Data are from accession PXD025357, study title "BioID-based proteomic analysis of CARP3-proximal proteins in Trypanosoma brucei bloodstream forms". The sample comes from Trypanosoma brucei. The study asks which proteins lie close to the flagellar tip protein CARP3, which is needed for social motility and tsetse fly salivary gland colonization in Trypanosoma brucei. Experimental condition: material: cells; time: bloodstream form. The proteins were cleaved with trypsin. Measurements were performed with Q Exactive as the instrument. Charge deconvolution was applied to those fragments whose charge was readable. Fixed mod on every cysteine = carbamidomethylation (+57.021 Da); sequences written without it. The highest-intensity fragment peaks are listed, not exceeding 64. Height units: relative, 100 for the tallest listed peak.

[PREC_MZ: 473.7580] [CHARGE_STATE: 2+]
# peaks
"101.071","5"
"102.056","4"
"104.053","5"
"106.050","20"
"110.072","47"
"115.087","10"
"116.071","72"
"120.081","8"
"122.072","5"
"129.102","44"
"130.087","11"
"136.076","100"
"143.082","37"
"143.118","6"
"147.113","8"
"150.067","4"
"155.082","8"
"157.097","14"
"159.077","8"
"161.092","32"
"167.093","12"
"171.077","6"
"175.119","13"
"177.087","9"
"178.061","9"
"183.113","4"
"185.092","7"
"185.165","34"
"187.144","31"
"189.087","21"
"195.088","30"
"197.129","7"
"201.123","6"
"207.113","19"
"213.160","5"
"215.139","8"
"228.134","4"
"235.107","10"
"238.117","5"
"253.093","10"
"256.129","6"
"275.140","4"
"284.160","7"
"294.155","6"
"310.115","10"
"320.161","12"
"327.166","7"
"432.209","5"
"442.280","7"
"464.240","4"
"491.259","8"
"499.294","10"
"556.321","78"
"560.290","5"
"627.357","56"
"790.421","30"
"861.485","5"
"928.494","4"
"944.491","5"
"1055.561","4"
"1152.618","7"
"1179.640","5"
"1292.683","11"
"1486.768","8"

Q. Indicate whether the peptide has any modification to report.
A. Negative.

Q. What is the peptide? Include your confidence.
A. {"GVYAGGPLGR": "99%"}

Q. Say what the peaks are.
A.
Imm-Y: 136.076
y6+: 556.321
y7+: 627.357
a2+: 129.102
y8+: 790.421
b2+: 157.097
y1+: 175.119
b3+: 320.161
y5+: 499.294
y4+: 442.280